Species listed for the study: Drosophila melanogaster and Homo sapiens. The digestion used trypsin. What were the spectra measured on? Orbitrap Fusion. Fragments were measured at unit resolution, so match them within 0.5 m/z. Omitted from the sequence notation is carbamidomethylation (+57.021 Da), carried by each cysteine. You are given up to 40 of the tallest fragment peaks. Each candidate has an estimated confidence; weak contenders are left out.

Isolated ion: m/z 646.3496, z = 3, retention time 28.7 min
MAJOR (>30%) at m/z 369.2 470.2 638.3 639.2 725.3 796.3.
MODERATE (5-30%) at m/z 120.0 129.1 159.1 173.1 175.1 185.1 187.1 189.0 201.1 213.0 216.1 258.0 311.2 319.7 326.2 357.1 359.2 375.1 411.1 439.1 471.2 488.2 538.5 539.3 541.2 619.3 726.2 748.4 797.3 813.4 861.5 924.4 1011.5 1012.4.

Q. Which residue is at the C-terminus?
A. Arginine [R].

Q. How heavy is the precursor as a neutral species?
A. That works out to 1936.027 Da: (m/z − 1.00728) × 3.

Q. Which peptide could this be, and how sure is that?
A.
* TSSVLPDLLSQASPATPPR: 0.99

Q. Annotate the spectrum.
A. {"175.1": "y1", "369.2": "y3", "185.1": "y3^2+", "470.2": "y4", "541.2": "y5", "638.3": "y6", "319.7": "y6^2+", "725.3": "y7", "796.3": "y8", "924.4": "y9", "1011.5": "y10", "619.3": "y12^2+", "189.0": "b2", "375.1": "b4", "488.2": "b5", "813.4": "b8", "258.0": "b3-18", "357.1": "b4-18", "471.2": "y4 M+1", "639.2": "y6 M+1", "726.2": "y7 M+1", "797.3": "y8 M+1", "1012.4": "y10 M+1"}

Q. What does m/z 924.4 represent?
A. m/z 924.4 represents y9, namely the last 9 residues (QASPATPPR), charge 1+.

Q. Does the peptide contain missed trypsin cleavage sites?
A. The peptide contains none.

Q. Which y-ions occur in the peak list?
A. y1, y3, y4, y5, y6, y7, y8, y9, y10 and y12.

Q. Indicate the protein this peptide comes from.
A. non-specific serine/threonine protein kinase (msn, Q9W002, Drosophila melanogaster), residues 994 to 1012; number of other genes with the same peptide: 1.